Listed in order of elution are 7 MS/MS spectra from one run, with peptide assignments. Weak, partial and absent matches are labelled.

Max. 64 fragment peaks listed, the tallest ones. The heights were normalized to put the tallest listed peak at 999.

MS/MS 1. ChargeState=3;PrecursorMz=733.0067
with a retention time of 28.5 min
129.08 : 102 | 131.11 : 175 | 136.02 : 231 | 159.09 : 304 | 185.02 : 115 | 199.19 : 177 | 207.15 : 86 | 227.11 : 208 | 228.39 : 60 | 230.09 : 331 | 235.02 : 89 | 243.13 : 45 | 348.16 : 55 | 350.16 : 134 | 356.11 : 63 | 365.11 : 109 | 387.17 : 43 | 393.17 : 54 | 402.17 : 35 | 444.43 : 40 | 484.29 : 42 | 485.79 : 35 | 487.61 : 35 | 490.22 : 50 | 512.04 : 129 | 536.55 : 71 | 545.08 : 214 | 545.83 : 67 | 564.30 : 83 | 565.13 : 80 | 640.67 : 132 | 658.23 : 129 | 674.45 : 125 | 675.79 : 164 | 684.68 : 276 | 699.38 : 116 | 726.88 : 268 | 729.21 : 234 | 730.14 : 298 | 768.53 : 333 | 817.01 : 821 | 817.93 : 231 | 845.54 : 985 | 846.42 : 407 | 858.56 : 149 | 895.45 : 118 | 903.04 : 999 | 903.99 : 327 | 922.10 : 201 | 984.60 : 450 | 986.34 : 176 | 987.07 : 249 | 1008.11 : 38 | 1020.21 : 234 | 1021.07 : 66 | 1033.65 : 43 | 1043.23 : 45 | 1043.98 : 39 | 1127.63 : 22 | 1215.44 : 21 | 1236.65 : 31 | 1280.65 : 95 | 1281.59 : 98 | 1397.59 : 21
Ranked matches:
- SAAYN[Deamidated]GPPASPSHETGAFAHAR (85%)
Formula: C95H137N29O32
Monoisotopic mass: 2195.9984 Da
Source protein: Serine/threonine-protein kinase MARK1 (Mark1, Q8VHJ5)
Precursor neutral mass: 2195.998 Da
Stretches of unproven order: S1-A2, P8-S10, P11-T15, G16-R22
Peak labels:
729.21  y7
1280.65  y12
640.67  y12(2+)
768.53  y15(2+)
817.01  y16(2+)
545.08  y16(3+)
845.54  y17(2+)
564.30  y17(3+)
903.04  y18(2+)
984.60  y19(2+)
1020.21  y20(2+)
159.09  b2
230.09  b3
393.17  b4
490.22  b5-18
131.11  a2
684.68  y13(2+) or b14(2+)
136.02  imm(Y)

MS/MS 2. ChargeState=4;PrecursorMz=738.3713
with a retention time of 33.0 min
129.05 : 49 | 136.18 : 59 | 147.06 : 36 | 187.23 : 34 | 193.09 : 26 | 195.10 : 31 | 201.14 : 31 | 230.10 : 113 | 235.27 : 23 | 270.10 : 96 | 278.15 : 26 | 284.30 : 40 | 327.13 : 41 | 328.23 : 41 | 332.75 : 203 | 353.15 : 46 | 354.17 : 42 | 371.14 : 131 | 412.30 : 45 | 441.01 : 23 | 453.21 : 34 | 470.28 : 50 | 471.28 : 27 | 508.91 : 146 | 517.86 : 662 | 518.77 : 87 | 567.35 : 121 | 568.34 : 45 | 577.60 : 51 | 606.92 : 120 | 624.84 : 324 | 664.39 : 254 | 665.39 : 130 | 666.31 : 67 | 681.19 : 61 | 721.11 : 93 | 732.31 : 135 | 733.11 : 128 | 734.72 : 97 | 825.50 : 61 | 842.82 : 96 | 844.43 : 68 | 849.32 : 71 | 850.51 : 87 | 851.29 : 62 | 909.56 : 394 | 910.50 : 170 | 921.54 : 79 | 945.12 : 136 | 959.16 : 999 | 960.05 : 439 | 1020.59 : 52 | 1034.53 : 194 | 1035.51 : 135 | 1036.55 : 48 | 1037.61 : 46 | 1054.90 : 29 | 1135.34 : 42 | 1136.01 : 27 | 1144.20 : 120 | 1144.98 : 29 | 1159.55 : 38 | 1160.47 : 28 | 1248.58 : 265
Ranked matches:
- TN[Deamidated]HVSKEEAGVPRGEGPAVPGDTPPPTPR (85%)
Formula: C126H200N38O44
Monoisotopic mass: 2949.4581 Da
Source protein: Liprin-alpha-3 (Ppfia3, P60469)
Precursor neutral mass: 2949.456 Da
Stretches of unproven order: T1-G14, E15-G16, P17-A18, P20-T23, T27-R29
Peak labels:
187.23  y3(2+)
470.28  y4
567.35  y5
284.30  y5(2+)
664.39  y6
332.75  y6(2+)
1034.53  y10
517.86  y10(2+)
732.31  b14(2+)
825.50  b16(2+)
909.56  b18(2+)
606.92  b18(3+)
959.16  b19(2+)
1144.20  b23(2+)
568.34  y5 13C
665.39  y6 13C
1035.51  y10 13C

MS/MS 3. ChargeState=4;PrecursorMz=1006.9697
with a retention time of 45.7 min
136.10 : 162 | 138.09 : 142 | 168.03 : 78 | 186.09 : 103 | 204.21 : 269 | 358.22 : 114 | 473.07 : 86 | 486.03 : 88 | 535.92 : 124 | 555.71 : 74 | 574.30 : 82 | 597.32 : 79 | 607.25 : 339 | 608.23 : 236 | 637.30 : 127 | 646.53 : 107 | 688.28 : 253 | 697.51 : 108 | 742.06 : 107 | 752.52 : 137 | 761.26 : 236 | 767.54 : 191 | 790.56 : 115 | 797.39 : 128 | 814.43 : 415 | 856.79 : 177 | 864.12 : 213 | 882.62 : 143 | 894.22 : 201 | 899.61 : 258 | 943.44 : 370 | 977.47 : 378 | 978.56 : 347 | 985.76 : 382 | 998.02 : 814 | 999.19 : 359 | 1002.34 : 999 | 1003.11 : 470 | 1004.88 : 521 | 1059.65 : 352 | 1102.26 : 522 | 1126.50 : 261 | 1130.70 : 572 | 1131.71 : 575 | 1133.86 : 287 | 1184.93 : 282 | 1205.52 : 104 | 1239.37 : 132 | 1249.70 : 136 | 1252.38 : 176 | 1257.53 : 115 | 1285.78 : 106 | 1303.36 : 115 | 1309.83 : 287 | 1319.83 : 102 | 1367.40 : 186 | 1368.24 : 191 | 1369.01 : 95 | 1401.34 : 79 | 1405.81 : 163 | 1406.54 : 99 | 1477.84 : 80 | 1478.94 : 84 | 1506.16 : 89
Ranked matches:
- RQGMTGGPNNGGYDDDQGSYVQVPHDHVAYRYEVLK selected as M+2 (80%)
- RQGMTGGPNN[Deamidated]GGYDDDQGSYVQVPHDHVAYRYEVLK selected as M+1 (5%)
Deamidation and a 13C precursor both add about 1 Da.
Source protein: Dual specificity tyrosine-phosphorylation-regulated kinase 2 (Dyrk2, Q5U4C9)
Precursor neutral mass: 4023.850 Da (M+2 peak)
Peak labels under the best match:
486.03  y7(2+)
977.47  y16(2+)
1102.26  y18(2+)
1130.70  y19(2+)
1252.38  y21(2+)
1309.83  y22(2+)
1367.40  y23(2+)
1506.16  y26(2+)
1131.71  y30(3+)
473.07  b4
574.30  b5
688.28  b7
899.61  b9
535.92  b11(2+)
882.62  b17(2+)
1002.34  parent-18(4+)
136.10  imm(Y)

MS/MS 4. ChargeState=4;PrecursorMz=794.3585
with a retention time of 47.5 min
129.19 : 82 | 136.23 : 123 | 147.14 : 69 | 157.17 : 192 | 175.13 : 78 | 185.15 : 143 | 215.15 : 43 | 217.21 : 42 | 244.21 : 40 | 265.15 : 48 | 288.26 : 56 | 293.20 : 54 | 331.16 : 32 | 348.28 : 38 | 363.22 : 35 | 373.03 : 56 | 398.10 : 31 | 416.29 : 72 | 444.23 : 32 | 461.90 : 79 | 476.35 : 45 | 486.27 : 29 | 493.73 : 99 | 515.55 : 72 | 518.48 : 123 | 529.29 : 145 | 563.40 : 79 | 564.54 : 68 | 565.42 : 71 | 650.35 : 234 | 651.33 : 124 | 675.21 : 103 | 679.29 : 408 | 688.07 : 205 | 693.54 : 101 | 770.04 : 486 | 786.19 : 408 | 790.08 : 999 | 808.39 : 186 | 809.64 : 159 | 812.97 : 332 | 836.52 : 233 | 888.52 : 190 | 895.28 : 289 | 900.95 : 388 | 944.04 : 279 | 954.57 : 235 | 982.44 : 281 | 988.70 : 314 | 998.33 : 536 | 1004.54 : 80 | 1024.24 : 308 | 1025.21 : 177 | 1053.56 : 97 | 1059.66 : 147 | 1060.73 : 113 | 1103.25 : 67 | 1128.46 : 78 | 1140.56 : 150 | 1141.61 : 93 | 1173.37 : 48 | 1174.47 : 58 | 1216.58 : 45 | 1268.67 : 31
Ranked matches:
- SRS[Phospho]DVDMDAAAEATRLHQSASSSASSLSTR (55%)
- S[Phospho]RSDVDMDAAAEATRLHQSASSSASSLSTR (25%)
The peaks do not settle the modification site.
Source protein: Rho guanine nucleotide exchange factor 11 (Arhgef11, Q68FM7)
Precursor neutral mass: 3173.405 Da
Peak labels under the best match:
175.13  y1
363.22  y3
476.35  y4
563.40  y5
650.35  y6
808.39  y8
895.28  y9
982.44  y10
1053.56  y11
1140.56  y12
1268.67  y13
888.52  y17(2+)
988.70  y19(2+)
1024.24  y20(2+)
1059.66  y21(2+)
244.21  b2
493.73  b8(2+)
529.29  b9(2+)
1128.46  b10
679.29  b18(3+)
515.55  b10-98(2+)
836.52  b16-98(2+)
786.19  b23-98(3+)
157.17  b3-98(2+) or y1-18
770.04  parent-98(4+)
790.08  parent-18(4+)
1141.61  y12 13C

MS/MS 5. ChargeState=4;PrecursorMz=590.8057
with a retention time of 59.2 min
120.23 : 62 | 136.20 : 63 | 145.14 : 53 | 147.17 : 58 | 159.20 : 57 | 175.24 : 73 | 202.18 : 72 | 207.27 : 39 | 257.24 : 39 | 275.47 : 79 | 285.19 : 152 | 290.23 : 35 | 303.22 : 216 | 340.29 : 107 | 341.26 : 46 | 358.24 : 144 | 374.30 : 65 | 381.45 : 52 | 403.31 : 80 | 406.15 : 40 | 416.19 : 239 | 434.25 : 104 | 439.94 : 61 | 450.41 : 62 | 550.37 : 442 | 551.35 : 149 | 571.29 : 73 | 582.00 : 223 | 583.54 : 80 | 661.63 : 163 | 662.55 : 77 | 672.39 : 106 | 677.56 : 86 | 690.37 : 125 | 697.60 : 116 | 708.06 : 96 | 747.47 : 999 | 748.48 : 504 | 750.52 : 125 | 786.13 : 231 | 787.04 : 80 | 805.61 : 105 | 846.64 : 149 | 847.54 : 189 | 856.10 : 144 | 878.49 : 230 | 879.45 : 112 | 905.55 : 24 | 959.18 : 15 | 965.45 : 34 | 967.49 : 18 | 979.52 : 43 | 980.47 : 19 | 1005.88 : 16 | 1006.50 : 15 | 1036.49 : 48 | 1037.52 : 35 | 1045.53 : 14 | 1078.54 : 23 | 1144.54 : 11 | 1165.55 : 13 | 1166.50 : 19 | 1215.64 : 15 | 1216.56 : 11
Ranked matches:
- FRDPSSVGVAQHLTNTVFIDR selected as M+1 (35%)
- FRDPSSVGVAQHLTN[Deamidated]TVFIDR (30%)
- FRDPSSVGVAQ[Deamidated]HLTNTVFIDR (15%)
Precursor neutral mass: 2359.194 Da (M+1 peak)
Peak labels under the best match:
175.24  y1
290.23  y2
403.31  y3
202.18  y3(2+)
550.37  y4
750.52  y6
965.45  y8
1078.54  y9
1215.64  y10
406.15  y10(3+)
708.06  y12(2+)
786.13  y14(2+)
690.37  b6
805.61  b15(2+)
856.10  b16(2+)
905.55  b17(2+)
672.39  y11(2+) or b6-18
846.64  b8 or y7-18
551.35  y4 13C
1216.56  y10 13C

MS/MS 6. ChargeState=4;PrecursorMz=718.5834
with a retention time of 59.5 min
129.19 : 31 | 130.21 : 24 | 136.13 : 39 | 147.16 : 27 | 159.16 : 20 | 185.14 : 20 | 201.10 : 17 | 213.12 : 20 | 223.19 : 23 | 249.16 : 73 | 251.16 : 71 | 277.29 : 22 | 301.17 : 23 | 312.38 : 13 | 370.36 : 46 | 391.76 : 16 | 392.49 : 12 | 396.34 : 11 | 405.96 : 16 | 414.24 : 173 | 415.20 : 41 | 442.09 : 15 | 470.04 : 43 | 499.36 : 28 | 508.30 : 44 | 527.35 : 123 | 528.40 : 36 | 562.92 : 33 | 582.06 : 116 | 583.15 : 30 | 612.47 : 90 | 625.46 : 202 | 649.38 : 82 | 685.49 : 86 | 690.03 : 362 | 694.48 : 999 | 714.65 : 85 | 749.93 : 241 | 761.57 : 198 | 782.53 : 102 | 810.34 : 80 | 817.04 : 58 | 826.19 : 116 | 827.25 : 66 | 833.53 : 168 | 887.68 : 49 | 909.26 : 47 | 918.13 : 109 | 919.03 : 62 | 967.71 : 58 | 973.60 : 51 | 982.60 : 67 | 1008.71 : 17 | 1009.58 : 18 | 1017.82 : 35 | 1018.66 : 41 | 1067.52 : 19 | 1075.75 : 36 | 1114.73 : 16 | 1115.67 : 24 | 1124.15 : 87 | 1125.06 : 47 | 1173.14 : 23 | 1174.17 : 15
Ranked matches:
- IYHLPDAES[Phospho]DEDEDFKEQTRLLK (90%)
Formula: C122H188N31O47P
Monoisotopic mass: 2870.3011 Da
Source protein: Septin-2 (Septin2, P42208)
Precursor neutral mass: 2870.304 Da
Stretches of unproven order: I1-Y2, P5-D6, E8-D10, D12-D14, F15-L22
Peak labels:
147.16  y1
582.06  y9(2+)
761.57  y12(2+)
826.19  y13(2+)
1173.14  y19(2+)
277.29  b2
414.24  b3
527.35  b4
370.36  b6(2+)
810.34  b7
129.19  y1-18
817.04  y13-18(2+)
918.13  y15-98(2+)
982.60  y16-98(2+)
1075.75  y18-98(2+)
1115.67  y18-18(2+)
1124.15  y19-98(2+)
249.16  a2
612.47  y5-18 or y15-98(3+)
749.93  y19-98(3+) or y18(3+)
782.53  y19(3+) or a7
694.48  parent-98(4+)
136.13  imm(Y)
415.20  b3 13C
528.40  b4 13C

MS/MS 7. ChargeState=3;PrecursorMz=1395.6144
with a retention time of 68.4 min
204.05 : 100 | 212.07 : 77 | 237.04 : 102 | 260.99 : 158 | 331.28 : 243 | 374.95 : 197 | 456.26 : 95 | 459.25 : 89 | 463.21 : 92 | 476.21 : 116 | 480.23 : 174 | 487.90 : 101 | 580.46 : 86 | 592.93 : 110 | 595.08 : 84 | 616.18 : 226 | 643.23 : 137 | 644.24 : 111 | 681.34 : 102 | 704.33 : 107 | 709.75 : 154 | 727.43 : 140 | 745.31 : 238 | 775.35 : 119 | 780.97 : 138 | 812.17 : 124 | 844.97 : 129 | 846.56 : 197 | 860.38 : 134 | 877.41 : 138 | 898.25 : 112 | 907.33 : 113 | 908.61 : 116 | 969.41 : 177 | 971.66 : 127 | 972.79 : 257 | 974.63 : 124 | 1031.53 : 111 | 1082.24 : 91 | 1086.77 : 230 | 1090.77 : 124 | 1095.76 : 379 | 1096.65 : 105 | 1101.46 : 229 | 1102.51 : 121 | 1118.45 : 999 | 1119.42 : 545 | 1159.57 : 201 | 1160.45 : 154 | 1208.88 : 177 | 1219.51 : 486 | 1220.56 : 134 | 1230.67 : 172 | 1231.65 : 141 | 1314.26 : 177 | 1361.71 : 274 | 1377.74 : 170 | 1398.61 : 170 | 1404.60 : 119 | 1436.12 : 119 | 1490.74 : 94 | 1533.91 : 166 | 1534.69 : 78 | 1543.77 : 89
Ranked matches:
- NPHVQQAAQNAAMGAAQGAMNQPQTQYSATPNYTYSNEM selected as M+1 (55%)
- NPHVQQAAQNAAMGAAQGAMNQPQTQYSATPN[Deamidated]YTYSNEM (10%)
- NPHVQQAAQNAAMGAAQGAMNQ[Deamidated]PQTQYSATPNYTYSNEM (5%)
- NPHVQQAAQNAAMGAAQGAMNQPQ[Deamidated]TQYSATPNYTYSNEM (5%)
Precursor neutral mass: 4183.821 Da (M+1 peak)
Peak labels under the best match:
480.23  y4
643.23  y5
907.33  y7
1118.45  y9
1219.51  y10
1377.74  y12
212.07  b2
704.33  b6
775.35  b7
846.56  b8
487.90  b9(2+)
1159.57  b11
580.46  b11(2+)
1230.67  b12
1361.71  b13
681.34  b13(2+)
745.31  b15(2+)
780.97  b16(2+)
844.97  b17(2+)
1031.53  b21(2+)
1095.76  b22(2+)
1533.91  b30(2+)
463.21  y4-17
1101.46  y9-17
331.28  b3-18
1543.77  b16-17
1086.77  b22-18(2+)
974.63  b9 or b20(2+)
1102.51  y9-17 13C
1119.42  y9 13C
1160.45  b11 13C
1220.56  y10 13C
1231.65  b12 13C

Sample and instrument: In terms of species, the sample is from Mus musculus. Recorded for this sample: strain: Swiss; material: brain synaptic membrane fraction; time: postnatal day 15; extract: immunoprecipitation, on-bead tryptic digest. Peptides were generated by digestion with trypsin. These are HCD spectra acquired on Orbitrap Fusion Lumos. Expect fragment mass errors of up to 0.5 m/z.